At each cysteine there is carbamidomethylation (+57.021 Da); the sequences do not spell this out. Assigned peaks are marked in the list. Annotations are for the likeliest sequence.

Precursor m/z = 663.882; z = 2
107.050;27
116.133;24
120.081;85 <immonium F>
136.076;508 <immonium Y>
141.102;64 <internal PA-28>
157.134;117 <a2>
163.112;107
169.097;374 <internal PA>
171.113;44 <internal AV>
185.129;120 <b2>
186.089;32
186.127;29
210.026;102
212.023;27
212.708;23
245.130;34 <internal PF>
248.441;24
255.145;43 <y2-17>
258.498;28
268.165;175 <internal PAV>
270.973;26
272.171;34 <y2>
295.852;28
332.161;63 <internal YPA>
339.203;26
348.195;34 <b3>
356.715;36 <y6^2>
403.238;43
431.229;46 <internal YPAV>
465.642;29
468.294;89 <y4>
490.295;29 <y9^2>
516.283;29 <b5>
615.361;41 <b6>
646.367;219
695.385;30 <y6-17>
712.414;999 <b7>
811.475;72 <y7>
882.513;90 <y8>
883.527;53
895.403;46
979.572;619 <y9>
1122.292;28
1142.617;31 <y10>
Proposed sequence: ALYPAVPFPVPR, firm, 99%
Formula: C66H99N15O14

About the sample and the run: Peptides were produced with trypsin as the protease. Tandem mass spectra were obtained on Q Exactive by means of HCD fragmentation.